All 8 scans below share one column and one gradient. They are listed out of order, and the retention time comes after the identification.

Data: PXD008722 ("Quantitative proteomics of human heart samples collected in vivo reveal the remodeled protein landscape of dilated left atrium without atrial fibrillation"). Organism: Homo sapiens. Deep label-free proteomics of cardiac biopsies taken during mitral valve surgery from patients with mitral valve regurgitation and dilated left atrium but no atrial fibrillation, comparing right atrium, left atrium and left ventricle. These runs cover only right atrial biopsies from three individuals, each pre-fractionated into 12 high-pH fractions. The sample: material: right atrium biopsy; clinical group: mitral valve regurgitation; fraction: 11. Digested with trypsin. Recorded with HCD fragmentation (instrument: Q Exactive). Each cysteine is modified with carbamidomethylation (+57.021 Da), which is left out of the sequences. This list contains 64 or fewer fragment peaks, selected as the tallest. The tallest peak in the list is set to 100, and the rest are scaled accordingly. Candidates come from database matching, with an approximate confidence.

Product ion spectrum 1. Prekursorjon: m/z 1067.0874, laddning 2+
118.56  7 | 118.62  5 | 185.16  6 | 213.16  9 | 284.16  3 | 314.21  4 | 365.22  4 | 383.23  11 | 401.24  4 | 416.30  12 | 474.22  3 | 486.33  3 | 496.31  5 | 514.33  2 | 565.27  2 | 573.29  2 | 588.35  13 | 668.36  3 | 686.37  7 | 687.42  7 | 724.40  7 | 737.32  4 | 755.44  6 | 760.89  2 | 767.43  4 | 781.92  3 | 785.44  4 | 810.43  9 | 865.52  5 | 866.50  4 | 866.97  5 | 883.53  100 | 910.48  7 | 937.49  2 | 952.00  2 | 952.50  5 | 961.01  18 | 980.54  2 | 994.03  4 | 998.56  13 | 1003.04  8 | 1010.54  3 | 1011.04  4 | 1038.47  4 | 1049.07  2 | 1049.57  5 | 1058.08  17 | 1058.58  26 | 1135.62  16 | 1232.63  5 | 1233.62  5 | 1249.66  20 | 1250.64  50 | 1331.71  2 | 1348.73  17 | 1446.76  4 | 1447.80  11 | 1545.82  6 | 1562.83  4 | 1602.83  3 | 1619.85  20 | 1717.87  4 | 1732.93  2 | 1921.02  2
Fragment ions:
- 185.16: a2
- 213.16: b2
- 314.21: b3
- 383.23: b4-H2O
- 401.24: b4
- 416.30: y3
- 486.33: a5
- 496.31: b5-H2O
- 514.33: b5
- 588.35: y5
- 668.36: b7-H2O
- 686.37: b7
- 687.42: y6
- 724.40: y13++
- 767.43: b8-H2O
- 781.92: y14++
- 785.44: b8
- 810.43: y15++
- 865.52: y8-H2O
- 866.97: y16++
- 883.53: y8
- 910.48: y17++
- 937.49: b18++
- 952.00: y18-H2O++
- 952.50: y18-NH3++
- 961.01: y18++
- 980.54: b10-H2O
- 994.03: b19++
- 1010.54: y19++
- 1011.04: y19++ isotope
- 1058.08: parent-H2O++
- 1058.58: parent-NH3++
- 1135.62: b11
- 1232.63: b12-H2O
- 1233.62: b12-NH3
- 1249.66: y11
- 1250.64: b12
- 1331.71: y12-NH3
- 1348.73: y12
- 1446.76: b14
- 1447.80: y13
- 1545.82: b15
- 1562.83: y14
- 1619.85: y15
- 1717.87: b17
- 1732.93: y16
- 1921.02: y18
Putative IDs: {"LVTSIGDVVNHDPVVGDRLK": 0.99}
Elution time: 43.9 minutes

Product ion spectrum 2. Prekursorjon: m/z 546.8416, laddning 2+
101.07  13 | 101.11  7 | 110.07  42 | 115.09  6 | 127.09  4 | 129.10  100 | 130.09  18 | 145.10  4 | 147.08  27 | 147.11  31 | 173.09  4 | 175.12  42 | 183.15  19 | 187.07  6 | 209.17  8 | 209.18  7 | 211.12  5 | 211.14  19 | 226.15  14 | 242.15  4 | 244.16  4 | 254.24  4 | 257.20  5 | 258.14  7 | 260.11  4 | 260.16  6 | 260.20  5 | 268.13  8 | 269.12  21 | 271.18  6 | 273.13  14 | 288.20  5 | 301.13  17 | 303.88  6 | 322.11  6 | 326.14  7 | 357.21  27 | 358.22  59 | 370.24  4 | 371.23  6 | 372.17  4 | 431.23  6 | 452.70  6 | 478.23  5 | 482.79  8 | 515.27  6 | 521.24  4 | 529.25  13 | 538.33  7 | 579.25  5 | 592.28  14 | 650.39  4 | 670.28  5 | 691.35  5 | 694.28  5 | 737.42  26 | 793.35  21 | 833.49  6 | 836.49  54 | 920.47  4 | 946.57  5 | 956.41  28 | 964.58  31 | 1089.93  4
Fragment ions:
- 101.07: Q immonium
- 101.11: a1
- 129.10: y1-H2O
- 130.09: y1-NH3
- 147.11: y1
- 244.16: y4++
- 257.20: b2
- 260.20: y2
- 370.24: y3-H2O
- 371.23: y3-NH3
- 478.23: internal SYVQ
- 482.79: y8++
- 538.33: parent-NH3++
- 650.39: y5
- 737.42: y6
- 833.49: b7
- 836.49: y7
- 946.57: b8
- 964.58: y8
Putative IDs: {"KKVSYVQLK": 0.99}
Elution time: 12.8 minutes

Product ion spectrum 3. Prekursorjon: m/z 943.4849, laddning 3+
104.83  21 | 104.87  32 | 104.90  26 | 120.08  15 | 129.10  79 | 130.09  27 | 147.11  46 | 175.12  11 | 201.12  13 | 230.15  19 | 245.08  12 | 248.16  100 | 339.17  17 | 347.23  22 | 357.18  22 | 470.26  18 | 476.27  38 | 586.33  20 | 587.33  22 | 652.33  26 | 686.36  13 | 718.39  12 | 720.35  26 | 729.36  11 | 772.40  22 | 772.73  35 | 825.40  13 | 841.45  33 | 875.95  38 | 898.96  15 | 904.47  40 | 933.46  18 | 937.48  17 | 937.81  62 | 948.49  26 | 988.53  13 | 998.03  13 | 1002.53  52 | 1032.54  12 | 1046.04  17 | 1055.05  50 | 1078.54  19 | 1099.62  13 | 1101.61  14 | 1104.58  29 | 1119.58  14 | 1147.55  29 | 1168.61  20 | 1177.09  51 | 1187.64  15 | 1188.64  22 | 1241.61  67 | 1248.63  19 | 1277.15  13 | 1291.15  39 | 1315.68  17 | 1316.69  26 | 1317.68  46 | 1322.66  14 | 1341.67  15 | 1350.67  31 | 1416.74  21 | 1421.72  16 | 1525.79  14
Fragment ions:
- 120.08: F immonium
- 129.10: y1-H2O
- 130.09: y1-NH3
- 147.11: y1
- 201.12: internal VT
- 230.15: y2-H2O
- 245.08: internal DE
- 248.16: y2
- 347.23: y3
- 476.27: y4
- 652.33: b11++
- 686.36: y13++
- 720.35: b6
- 729.36: b13++
- 825.40: y7
- 841.45: y16++
- 875.95: b16++
- 898.96: y17++
- 904.47: b17++
- 933.46: b8
- 937.48: parent-H2O+++
- 937.81: parent-NH3+++
- 948.49: y18++
- 998.03: y19++
- 1002.53: b19++
- 1032.54: b9
- 1046.04: b20++
- 1055.05: y20++
- 1078.54: y10
- 1104.58: y21++
- 1119.58: b21++
- 1147.55: b10
- 1168.61: y22++
- 1177.09: b22++
- 1241.61: b23++
- 1248.63: y23++
- 1291.15: b24++
- 1341.67: b25++
- 1350.67: y25++
- 1525.79: y15
Putative IDs: {"KGFCQVNVVDRPGPPVGPVSFDEVTK": 0.99}
Elution time: 46.3 minutes

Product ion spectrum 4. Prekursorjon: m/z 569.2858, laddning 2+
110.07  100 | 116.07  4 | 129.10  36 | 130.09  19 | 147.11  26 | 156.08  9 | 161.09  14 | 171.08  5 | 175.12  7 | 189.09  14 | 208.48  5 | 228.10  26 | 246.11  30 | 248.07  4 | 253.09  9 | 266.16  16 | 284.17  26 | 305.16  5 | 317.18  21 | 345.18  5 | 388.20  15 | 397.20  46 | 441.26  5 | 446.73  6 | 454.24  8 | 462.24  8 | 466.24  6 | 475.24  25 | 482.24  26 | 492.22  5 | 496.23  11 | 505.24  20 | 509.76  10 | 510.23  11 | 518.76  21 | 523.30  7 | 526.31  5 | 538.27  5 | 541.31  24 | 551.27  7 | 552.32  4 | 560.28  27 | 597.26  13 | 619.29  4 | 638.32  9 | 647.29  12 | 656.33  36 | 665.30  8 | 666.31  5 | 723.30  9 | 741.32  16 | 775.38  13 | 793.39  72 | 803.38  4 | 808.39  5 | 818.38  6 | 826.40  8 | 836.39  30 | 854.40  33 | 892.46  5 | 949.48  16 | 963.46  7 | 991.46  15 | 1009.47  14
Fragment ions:
- 110.07: H immonium
- 129.10: y1-H2O
- 130.09: y1-NH3
- 147.11: y1
- 161.09: a2
- 171.08: b2-H2O
- 189.09: b2
- 228.10: b3-H2O
- 246.11: b3
- 253.09: internal HD
- 266.16: y2-H2O
- 284.17: y2
- 317.18: a4
- 345.18: b4
- 388.20: y7-H2O++
- 397.20: y7++
- 446.73: y8++
- 454.24: a5
- 466.24: y9-H2O++
- 475.24: y9++
- 482.24: b5
- 496.23: b10++
- 509.76: y10-H2O++
- 518.76: y10++
- 523.30: y5-H2O
- 541.31: y5
- 560.28: parent-H2O++
- 597.26: b6
- 638.32: y6-H2O
- 656.33: y6
- 723.30: b8-H2O
- 741.32: b8
- 775.38: y7-H2O
- 793.39: y7
- 826.40: a9
- 836.39: b9-H2O
- 854.40: b9
- 892.46: y8
- 949.48: y9
- 963.46: a10
- 991.46: b10
Putative IDs: {"TSGVHDGSLHK": 0.99}
Elution time: 6.2 minutes

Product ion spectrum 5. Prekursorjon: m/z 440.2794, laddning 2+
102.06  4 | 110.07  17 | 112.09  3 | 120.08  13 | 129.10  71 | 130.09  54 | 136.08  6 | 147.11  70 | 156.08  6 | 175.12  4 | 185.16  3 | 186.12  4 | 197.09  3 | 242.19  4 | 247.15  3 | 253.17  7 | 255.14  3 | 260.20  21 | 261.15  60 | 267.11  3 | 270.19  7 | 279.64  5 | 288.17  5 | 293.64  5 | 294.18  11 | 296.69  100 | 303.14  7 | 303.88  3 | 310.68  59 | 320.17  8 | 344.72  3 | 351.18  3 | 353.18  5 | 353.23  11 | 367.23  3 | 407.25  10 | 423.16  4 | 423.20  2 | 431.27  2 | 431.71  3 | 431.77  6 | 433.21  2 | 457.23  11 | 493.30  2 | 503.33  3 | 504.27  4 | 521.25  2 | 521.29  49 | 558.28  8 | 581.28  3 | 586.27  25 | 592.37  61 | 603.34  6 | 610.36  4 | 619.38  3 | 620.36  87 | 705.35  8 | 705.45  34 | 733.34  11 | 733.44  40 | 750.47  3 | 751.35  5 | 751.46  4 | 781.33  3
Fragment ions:
- 110.07: H immonium
- 112.09: R-NH3 immonium
- 129.10: y1-H2O
- 130.09: y1-NH3
- 147.11: y1
- 242.19: y2-H2O
- 253.17: b2-NH3
- 260.20: y2
- 261.15: b4++
- 270.19: b2
- 310.68: b5++
- 351.18: internal HNV
- 367.23: b6++
- 407.25: b3
- 431.27: parent-H2O++
- 431.77: parent-NH3++
- 493.30: a4
- 504.27: b4-NH3
- 521.29: b4
- 592.37: a5
- 603.34: b5-NH3
- 610.36: y5
- 620.36: b5
- 705.45: a6
- 733.44: b6
Putative IDs: {"LRHNVIK": 0.98}
Elution time: 6.3 minutes

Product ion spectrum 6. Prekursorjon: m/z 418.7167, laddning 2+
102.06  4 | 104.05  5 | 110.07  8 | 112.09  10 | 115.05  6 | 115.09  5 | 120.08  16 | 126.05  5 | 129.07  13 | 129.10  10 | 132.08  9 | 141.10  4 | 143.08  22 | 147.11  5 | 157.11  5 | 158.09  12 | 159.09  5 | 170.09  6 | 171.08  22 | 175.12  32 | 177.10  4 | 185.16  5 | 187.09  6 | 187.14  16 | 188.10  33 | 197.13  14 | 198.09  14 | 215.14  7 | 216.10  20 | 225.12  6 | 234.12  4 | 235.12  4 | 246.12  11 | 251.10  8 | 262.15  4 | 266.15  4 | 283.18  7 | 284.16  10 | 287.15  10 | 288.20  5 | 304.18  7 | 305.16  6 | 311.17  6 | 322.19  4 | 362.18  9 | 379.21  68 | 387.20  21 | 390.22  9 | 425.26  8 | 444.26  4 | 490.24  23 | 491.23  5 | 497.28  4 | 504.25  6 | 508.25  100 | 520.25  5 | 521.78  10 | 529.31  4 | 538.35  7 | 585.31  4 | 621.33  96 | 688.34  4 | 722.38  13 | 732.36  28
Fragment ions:
- 102.06: E immonium
- 112.09: R-NH3 immonium
- 120.08: F immonium
- 157.11: y1-H2O
- 158.09: y1-NH3
- 175.12: y1
- 187.14: internal TL-CO
- 188.10: a2
- 197.13: internal TL-H2O
- 198.09: b2-H2O
- 215.14: internal TL
- 216.10: b2
- 304.18: y2-H2O
- 305.16: y2-NH3
- 311.17: y5++
- 322.19: y2
- 362.18: y3-NH3
- 379.21: y3
- 490.24: y4-H2O
- 491.23: y4-NH3
- 508.25: y4
- 621.33: y5
- 722.38: y6
Putative IDs: {"NTLEGFR": 0.99}
Elution time: 22.7 minutes

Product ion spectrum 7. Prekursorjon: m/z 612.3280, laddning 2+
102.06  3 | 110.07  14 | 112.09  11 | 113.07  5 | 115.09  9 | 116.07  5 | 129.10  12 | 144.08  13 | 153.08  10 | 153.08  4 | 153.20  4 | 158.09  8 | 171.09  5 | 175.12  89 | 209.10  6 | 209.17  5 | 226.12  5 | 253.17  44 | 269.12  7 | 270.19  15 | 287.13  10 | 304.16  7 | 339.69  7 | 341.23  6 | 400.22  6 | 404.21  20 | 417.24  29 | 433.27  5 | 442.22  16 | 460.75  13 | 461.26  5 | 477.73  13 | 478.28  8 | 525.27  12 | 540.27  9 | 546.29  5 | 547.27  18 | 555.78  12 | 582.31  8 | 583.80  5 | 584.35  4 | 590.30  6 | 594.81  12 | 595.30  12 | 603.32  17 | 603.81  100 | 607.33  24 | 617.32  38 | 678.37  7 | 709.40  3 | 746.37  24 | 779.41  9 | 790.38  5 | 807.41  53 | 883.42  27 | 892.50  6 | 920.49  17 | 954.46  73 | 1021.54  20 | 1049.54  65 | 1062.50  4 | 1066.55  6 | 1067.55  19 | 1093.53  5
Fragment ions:
- 102.06: E immonium
- 110.07: H immonium
- 112.09: R-NH3 immonium
- 158.09: y1-NH3
- 175.12: y1
- 209.10: internal AH
- 253.17: b2-NH3
- 270.19: b2
- 287.13: y2-NH3
- 304.16: y2
- 339.69: b6++
- 341.23: b3
- 400.22: y3-NH3
- 404.21: b7++
- 417.24: y3
- 442.22: y7++
- 460.75: b8++
- 461.26: b4-NH3
- 477.73: y8++
- 478.28: b4
- 525.27: b9++
- 546.29: y4
- 547.27: y9-NH3++
- 555.78: y9++
- 590.30: b5-NH3
- 603.32: parent-H2O++
- 603.81: parent-NH3++
- 607.33: b5
- 617.32: y5
- 678.37: b6
- 746.37: y6
- 779.41: a7
- 790.38: b7-NH3
- 807.41: b7
- 883.42: y7
- 892.50: a8
- 920.49: b8
- 954.46: y8
- 1021.54: a9
- 1049.54: b9
- 1093.53: y9-NH3
Putative IDs: {"IRAHEAELER": 0.99}
Elution time: 10.5 minutes

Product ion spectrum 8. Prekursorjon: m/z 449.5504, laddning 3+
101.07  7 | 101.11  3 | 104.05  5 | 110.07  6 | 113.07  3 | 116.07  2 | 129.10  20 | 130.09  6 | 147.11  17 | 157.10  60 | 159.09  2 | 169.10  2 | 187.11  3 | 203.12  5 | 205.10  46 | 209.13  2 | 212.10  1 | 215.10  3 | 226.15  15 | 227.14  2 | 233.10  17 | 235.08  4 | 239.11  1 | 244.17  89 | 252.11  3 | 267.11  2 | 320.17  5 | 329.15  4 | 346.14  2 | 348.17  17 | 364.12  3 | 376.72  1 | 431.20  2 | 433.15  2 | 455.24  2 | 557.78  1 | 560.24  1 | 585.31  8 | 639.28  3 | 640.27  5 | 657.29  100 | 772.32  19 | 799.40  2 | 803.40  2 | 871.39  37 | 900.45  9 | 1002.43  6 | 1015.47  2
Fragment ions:
- 101.11: K immonium
- 104.05: M immonium
- 129.10: y1-H2O
- 130.09: y1-NH3
- 147.11: y1
- 205.10: a2
- 215.10: y4-NH3++
- 226.15: y2-H2O
- 227.14: y2-NH3
- 233.10: b2
- 244.17: y2
- 346.14: internal MVD
- 455.24: internal PNSR
- 557.78: y10++
- 657.29: internal PNSRSD
- 803.40: y7
- 900.45: y8
- 1015.47: y9
Putative IDs: {"TMVDPNSRSDPK": 0.99}
Elution time: 11.9 minutes